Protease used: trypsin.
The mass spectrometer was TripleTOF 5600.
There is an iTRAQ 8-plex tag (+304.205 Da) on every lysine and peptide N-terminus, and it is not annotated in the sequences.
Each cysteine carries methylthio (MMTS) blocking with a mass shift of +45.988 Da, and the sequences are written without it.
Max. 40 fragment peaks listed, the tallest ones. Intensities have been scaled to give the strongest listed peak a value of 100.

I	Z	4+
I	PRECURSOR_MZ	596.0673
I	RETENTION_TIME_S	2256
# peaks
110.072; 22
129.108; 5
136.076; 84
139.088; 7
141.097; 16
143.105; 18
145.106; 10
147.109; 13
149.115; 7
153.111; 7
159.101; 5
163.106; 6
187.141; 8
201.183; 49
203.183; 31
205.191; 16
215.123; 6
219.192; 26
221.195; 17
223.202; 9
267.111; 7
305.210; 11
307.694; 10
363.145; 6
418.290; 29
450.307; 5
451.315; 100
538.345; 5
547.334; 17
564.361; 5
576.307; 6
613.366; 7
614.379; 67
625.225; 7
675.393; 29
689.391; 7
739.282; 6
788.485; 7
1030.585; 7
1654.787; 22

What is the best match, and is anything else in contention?
IEQLQNHENEDIYK (near certain)

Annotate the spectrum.
451.315 y1+ | 614.379 y2+ | 307.694 y2++ | 418.290 b1+ | 547.334 b2+ | 675.393 b3+ | 788.485 b4+ | 1030.585 b6+ | 1654.787 b11+ | 110.072 imm(H) | 136.076 imm(Y) | 305.210 intact tag